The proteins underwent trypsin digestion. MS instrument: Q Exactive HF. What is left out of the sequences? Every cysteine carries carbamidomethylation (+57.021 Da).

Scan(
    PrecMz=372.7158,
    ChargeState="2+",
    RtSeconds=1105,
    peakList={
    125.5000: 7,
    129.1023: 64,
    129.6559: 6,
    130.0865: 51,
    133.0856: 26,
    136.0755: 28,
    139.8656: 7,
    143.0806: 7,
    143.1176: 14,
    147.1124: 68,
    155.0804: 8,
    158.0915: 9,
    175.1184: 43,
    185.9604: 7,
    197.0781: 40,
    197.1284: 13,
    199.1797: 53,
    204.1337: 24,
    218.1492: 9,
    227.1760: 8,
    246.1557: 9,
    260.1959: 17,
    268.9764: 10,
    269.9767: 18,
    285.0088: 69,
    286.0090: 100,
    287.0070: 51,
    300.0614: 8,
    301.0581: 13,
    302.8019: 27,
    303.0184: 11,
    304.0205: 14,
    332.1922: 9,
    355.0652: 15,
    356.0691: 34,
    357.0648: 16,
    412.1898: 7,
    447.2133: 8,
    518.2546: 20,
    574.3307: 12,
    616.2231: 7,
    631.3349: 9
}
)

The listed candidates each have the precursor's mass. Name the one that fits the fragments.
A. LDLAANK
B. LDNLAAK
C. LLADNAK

C: LLADNAK. Per candidate, the matched b and y ions number 3 for A, 3 for B and 6 for C.

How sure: 99%
Identified fragments:
147.1124,y1
129.1023,y1-H2O
199.1797,a2
130.0865,y1-NH3
518.2546,y5
332.1922,y3
631.3349,y6
218.1492,y2
227.1760,b2